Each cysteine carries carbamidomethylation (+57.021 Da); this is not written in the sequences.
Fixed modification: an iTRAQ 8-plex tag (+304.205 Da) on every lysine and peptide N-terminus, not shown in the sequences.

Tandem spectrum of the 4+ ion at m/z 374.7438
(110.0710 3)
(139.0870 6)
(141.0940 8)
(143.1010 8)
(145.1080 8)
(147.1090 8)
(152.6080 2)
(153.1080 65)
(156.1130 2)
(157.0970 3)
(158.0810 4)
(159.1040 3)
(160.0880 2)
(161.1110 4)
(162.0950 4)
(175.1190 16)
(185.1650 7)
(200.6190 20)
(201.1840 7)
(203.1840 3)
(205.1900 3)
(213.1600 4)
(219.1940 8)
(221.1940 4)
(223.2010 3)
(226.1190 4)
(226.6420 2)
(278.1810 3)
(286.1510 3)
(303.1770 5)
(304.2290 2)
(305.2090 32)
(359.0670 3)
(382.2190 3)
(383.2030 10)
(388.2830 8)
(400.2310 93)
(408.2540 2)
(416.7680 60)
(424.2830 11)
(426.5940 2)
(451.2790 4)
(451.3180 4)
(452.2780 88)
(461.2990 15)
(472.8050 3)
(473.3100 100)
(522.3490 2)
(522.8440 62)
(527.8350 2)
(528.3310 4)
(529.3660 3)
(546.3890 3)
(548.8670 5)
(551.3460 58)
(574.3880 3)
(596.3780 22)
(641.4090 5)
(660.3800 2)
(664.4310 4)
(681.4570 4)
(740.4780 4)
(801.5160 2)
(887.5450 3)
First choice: FVLKPQR (99%)
Chemical formula: C56[13C]14H118N18[15N]2O15 | Mass error: -2.3 ppm | Share of listed intensity explained: 66% | Bond coverage: 6 of 6 | Protein: glutathione synthase (PTTT1_LOCUS43518, A0A8J9SDX4) | Residues: 207-213 | Protein's organism: Phaeodactylum tricornutum | Neutral mass: 1494.946 Da
Labelled peaks: 175.12: y1, 185.17: internal VL-CO, 200.62: y3++, 213.16: internal VL, 226.12: internal PQ, 278.18: y4+++, 286.15: y2-NH3, 303.18: y2, 382.22: y3-H2O, 383.20: y3-NH3, 400.23: y3, 408.25: y4-NH3++, 416.77: y4++, 424.28: a1, 452.28: b1, 473.31: y5++, 522.84: y6++, 546.39: internal LK, 548.87: b4++, 551.35: b2, 664.43: b3

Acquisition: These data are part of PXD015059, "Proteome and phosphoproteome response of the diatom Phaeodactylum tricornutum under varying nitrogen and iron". Organism of origin: Phaeodactylum tricornutum. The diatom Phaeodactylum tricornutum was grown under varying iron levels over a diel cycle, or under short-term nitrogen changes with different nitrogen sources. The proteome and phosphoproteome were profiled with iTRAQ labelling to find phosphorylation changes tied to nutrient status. Sample conditions: material: cells. The enzyme used for digestion was trypsin. For these measurements the instrument was LTQ Orbitrap Velos.